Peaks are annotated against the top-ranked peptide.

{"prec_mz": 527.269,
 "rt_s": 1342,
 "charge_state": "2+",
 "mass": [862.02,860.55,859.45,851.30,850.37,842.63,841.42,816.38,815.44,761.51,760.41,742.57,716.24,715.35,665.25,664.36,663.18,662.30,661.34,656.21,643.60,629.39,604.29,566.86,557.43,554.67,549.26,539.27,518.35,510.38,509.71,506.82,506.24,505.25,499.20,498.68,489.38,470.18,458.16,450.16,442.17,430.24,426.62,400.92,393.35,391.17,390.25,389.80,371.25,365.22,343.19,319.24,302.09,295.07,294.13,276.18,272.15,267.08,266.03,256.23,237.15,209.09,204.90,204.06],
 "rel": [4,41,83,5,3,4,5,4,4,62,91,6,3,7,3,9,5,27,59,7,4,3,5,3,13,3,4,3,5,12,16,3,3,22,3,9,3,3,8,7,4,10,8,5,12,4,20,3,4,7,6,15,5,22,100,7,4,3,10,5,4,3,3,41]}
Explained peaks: 204.06 -> y2, 276.18 -> b3-H2O, 294.13 -> b3, 319.24 -> y3, 365.22 -> a4, 390.25 -> y4, 391.17 -> y4 isotope, 393.35 -> b4, 430.24 -> y9++, 498.68 -> y10++, 505.25 -> y5, 506.24 -> y5 isotope, 549.26 -> b6, 604.29 -> y6, 661.34 -> y7, 662.30 -> y7 isotope, 664.36 -> b7, 665.25 -> b7 isotope, 760.41 -> y8, 841.42 -> y9-H2O, 850.37 -> b9, 859.45 -> y9, 860.55 -> y9 isotope
Possible identities:
#1 GHVVGVDAN[+0.9840]GK, probability 99%
Mods: deamidation on N9
Elemental formula: C44H72N14O16
Intensity explained: 67%
Bond coverage: 9 of 10
Precursor neutral mass: 1052.523 Da
Order not fixed by the main ion series: G10-K11

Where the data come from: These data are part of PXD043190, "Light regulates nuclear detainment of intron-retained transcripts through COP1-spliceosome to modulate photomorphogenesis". The specimen is from Arabidopsis thaliana. Sample details: genotype: DCS5 overexpression (YFP tag); treatment: immunoprecipitation bait DCS5 (YFP tag). Peptides were produced with trypsin as the protease. Fragmentation was carried out by HCD, with Orbitrap Fusion as the instrument. Fragment masses are of low resolution, good to about 0.5 m/z.